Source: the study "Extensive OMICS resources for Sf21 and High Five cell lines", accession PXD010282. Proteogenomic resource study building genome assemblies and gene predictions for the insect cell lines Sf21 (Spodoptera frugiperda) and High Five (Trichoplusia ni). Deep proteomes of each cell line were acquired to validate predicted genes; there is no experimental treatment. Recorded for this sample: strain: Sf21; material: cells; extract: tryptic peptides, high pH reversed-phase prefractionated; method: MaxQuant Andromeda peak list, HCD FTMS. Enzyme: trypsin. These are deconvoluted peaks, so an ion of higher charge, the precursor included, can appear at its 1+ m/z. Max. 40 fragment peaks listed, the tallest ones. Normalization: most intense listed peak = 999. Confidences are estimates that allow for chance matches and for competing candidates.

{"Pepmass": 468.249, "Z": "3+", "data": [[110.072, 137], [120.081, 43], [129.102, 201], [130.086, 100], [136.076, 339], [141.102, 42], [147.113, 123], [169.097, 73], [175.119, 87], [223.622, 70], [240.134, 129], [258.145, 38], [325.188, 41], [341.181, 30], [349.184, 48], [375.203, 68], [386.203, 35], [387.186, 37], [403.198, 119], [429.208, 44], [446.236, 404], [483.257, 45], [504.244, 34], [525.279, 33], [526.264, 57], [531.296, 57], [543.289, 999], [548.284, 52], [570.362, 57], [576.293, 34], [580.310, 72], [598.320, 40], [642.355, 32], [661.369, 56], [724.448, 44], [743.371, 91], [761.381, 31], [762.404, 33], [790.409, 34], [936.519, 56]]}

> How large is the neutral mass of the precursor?
1401.725 Da, i.e. (m/z − 1.00728) × 3.

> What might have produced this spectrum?
#1 ETKPAAYVPPSSR (fairly confident)

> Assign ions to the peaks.
  136.076 Y immonium
  141.102 internal-PA-28
  169.097 internal-PA
  175.119 y1
  223.622 y4^2
  240.134 internal-PAA
  341.181 b3-18
  349.184 y3
  403.198 internal-PAAY
  429.208 y4-17
  446.236 y4
  525.279 y5-18
  526.264 y5-17
  543.289 y5
  580.310 b6-18
  598.320 b6
  642.355 y6
  743.371 b7-18
  761.381 b7

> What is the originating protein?
Protein CDV3 homolog (LOC118279945, A0A2H1W611, Spodoptera frugiperda), residues 134 to 146.

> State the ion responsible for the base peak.
m/z 543.289 represents y5, namely the last 5 residues (PPSSR), charge 1+.

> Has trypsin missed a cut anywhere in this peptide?
None.

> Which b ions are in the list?
b6 and b7.